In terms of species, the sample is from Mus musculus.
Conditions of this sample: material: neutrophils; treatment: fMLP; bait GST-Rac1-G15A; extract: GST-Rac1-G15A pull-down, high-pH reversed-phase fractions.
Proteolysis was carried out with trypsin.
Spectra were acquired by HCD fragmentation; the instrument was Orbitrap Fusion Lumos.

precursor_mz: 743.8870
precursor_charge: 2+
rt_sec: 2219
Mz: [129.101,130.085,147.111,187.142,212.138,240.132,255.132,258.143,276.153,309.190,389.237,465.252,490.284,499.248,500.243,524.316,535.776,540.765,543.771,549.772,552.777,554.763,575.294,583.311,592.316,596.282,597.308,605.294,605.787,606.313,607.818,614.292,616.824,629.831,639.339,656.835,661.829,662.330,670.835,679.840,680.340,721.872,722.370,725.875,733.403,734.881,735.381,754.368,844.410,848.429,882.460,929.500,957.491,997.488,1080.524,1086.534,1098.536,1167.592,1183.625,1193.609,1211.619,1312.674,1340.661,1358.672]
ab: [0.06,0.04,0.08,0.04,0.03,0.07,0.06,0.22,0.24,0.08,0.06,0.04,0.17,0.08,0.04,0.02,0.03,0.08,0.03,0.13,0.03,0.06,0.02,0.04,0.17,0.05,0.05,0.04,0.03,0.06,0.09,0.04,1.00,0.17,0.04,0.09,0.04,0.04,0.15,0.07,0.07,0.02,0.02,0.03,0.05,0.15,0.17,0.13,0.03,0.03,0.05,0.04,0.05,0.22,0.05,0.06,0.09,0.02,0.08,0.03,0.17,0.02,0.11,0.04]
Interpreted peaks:
- 129.10: y1-H2O
- 130.09: y1-NH3
- 147.11: y1
- 255.13: b2
- 258.14: y2-H2O
- 276.15: y2
- 389.24: y3
- 490.28: y4
- 499.25: b8 2+
- 500.24: internal DLRD
- 524.32: b4
- 540.77: b9-H2O 2+
- 549.77: b9 2+
- 597.31: b10-H2O 2+
- 606.31: b10 2+
- 607.82: y10-H2O 2+
- 616.82: y10 2+
- 639.34: b5
- 661.83: b11-H2O 2+
- 662.33: b11-H2O 2+ isotope
- 670.84: b11 2+
- 733.40: y6
- 734.88: p-H2O 2+
- 735.38: p-H2O 2+ isotope
- 754.37: b6
- 848.43: y7
- 882.46: b7
- 997.49: b8
- 1080.52: b9-H2O
- 1098.54: b9
- 1183.63: a10
- 1193.61: b10-H2O
- 1211.62: b10
- 1312.67: a11
- 1340.66: b11
What it could be:
  (+26)-LDLRDDKDTIEK: 85%
Theoretical neutral mass: 1485.7675 Da; Explained intensity: 73%; Cleavages seen: 9 of 11; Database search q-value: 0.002; Precursor neutral mass: 1485.759 Da